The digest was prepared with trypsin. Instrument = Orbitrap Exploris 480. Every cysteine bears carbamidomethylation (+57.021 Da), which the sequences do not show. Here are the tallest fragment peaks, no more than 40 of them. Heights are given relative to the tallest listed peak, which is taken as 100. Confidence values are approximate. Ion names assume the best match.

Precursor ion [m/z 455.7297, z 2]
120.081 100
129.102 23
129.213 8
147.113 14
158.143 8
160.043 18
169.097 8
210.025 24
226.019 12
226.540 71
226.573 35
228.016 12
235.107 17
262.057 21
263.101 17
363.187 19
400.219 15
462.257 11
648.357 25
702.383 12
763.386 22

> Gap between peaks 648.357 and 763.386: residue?
The peaks are 115.029 apart, matching aspartate (D) with residue mass 115.027.

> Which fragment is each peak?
[(147.113, "y(1) +K"), (363.187, "y(3) +SE"), (462.257, "y(4) +V"), (648.357, "y(6) +SV"), (763.386, "y(7) +D"), (263.101, "b(2) +FD"), (129.102, "y(1)-H2O"), (235.107, "a(2)"), (120.081, "imm. F")]

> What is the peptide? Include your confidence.
#1 FDSVVSEK - near certain, 99%

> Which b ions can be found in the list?
b2.